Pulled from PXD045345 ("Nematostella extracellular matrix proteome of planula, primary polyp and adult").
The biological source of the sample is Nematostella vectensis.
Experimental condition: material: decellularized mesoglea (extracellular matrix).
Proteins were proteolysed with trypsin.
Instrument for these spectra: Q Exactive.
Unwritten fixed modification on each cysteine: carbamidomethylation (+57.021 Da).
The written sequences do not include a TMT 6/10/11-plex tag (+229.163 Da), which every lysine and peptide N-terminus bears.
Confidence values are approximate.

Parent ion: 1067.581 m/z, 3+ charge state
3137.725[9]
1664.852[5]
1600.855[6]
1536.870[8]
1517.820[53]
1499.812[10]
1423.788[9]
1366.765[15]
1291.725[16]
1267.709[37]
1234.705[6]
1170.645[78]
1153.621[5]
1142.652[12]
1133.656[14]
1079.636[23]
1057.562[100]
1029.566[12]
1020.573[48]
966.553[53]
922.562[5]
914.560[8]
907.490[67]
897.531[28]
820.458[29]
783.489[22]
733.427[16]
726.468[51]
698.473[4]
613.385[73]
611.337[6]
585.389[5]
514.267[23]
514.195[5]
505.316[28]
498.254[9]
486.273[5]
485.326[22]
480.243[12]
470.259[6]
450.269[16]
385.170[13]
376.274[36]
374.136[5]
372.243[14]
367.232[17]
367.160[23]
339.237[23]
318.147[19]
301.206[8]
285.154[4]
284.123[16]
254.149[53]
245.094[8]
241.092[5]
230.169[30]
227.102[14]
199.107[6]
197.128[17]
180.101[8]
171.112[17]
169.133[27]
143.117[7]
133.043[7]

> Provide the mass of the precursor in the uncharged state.
3199.721 Da = 3 × (m/z − 1.00728).

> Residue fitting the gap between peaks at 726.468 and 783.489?
Observed 57.021, residue mass 57.021, matched to glycine (G).

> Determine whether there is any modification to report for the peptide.
Yes. Modification(s): oxidation on M14.

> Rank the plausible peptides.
{"AALQIGNCLPVGIM(+15.99)PEGTIISSVEEK": "near certain, 99%"}

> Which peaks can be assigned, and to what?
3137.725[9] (unknown)
1664.852[5] (y13+)
1600.855[6] (parent++)
1536.870[8] (b13+)
1517.820[53] (y12+)
1499.812[10] (y12-H2O+)
1423.788[9] (b12+)
1366.765[15] (b11+)
1291.725[16] (y10+)
1267.709[37] (b10+)
1234.705[6] (y9+)
1170.645[78] (b9+)
1153.621[5] (b9-NH3+)
1142.652[12] (a9+)
1133.656[14] (y8+)
1079.636[23] (unknown)
1057.562[100] (b8+)
1029.566[12] (a8+)
1020.573[48] (y7+)
966.553[53] (unknown)
922.562[5] (unknown)
914.560[8] (unknown)
907.490[67] (y6+)
897.531[28] (b7+)
820.458[29] (y5+)
783.489[22] (b6+)
733.427[16] (y4+)
726.468[51] (b5+)
698.473[4] (a5+)
613.385[73] (b4+)
611.337[6] (internal PEGTII)
585.389[5] (a4+)
514.267[23] (internal PVGIM(+15.99))
514.195[5] (unknown)
505.316[28] (y2+)
498.254[9] (internal PEGTI)
486.273[5] (unknown)
485.326[22] (b3+)
480.243[12] (unknown)
470.259[6] (unknown)
450.269[16] (unknown)
385.170[13] (internal PEGT)
376.274[36] (y1+)
374.136[5] (internal M(+15.99)PE)
372.243[14] (b2+)
367.232[17] (internal LPVG)
367.160[23] (unknown)
339.237[23] (unknown)
318.147[19] (internal GIM(+15.99))
301.206[8] (b1+)
285.154[4] (internal IGN)
284.123[16] (internal PEG)
254.149[53] (internal PVG)
245.094[8] (internal M(+15.99)P)
241.092[5] (unknown)
230.169[30] (cleaved tag)
227.102[14] (internal PE)
199.107[6] (internal PE-CO)
197.128[17] (internal PV)
180.101[8] (unknown)
171.112[17] (internal IG)
169.133[27] (internal PV-CO)
143.117[7] (internal IG-CO)
133.043[7] (immonium C(cam))

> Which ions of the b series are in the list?
b1, b2, b3, b4, b5, b6, b7, b8, b9, b10, b11, b12 and b13.